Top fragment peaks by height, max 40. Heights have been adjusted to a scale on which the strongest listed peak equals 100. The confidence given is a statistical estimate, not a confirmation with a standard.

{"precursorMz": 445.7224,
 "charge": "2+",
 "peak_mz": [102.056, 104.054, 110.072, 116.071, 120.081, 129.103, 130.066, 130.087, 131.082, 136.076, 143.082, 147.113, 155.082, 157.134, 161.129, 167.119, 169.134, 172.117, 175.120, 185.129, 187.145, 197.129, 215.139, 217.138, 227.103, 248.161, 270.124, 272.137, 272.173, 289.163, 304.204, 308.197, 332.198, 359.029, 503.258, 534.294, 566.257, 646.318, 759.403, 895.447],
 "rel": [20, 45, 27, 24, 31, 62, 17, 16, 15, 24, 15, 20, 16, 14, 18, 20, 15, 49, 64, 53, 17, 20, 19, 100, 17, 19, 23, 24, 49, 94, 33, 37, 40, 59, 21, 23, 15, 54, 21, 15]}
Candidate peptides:
* MLE[+14.0157]VDNR (probable, 90%)
Mods: methylation on E3 | Mass error: -2.8 ppm | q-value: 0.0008 | Source protein: Cytochrome c oxidase subunit 2 (cox-2, P00411) | Species: Neurospora crassa | Measured neutral mass: 889.430 Da | Residues the ladder does not order: V4-D5
Ions assigned: 175.120 -> y1 +R, 289.163 -> y2 +N, 503.258 -> y4 +VD, 646.318 -> y5 +E[+14.0157], 759.403 -> y6 +L, 272.137 -> y2-NH3, 217.138 -> a2, 104.054 -> M immonium

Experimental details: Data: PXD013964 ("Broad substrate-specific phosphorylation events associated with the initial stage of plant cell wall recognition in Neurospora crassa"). Sample species: Neurospora crassa. Recorded for this sample: strain: FGSC 2489; genotype: wild type; medium: Vogel's salts, pre-grown on 2% sucrose; treatment: cellobiose; dose: 0.5%; time: 2 minute. Proteins were cut into peptides with trypsin. MS instrument: Q Exactive.